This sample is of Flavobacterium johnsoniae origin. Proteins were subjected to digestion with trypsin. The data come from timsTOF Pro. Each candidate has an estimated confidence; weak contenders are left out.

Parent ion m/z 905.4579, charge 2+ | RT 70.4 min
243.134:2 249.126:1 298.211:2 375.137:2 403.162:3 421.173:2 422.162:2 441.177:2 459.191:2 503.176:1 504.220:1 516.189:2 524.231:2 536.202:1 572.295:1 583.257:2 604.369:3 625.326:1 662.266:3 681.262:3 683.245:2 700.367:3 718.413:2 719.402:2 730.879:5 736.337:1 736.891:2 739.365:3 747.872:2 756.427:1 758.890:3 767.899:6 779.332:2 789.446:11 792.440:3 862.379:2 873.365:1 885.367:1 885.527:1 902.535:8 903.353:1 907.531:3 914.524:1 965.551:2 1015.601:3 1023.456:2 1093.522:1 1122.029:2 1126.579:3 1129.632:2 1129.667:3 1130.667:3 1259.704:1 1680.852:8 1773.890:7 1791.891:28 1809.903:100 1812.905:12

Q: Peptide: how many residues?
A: Number of residues: 16.

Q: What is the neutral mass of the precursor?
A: M = (m/z − 1.00728) × 2 = 1808.901 Da.

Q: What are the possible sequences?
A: EFGSMENLLANTDKLK, probability 0.99

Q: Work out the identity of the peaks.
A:
y5	604.369
y6	718.413
y7	789.446
y8	902.535
y9	1015.601
y10	1129.667
y15	1680.852
b4	421.173
b6	681.262
y14-NH3²⁺	758.890
b4-H2O	403.162
a2	249.126
p	1809.903
y10 isotope	1130.667

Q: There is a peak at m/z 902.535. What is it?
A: Identity of m/z 902.535: y8 - the last 8 residues (LANTDKLK), charge 1+.

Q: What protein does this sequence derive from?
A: DNA polymerase I (polA, A5FJH6), residues 212 to 227.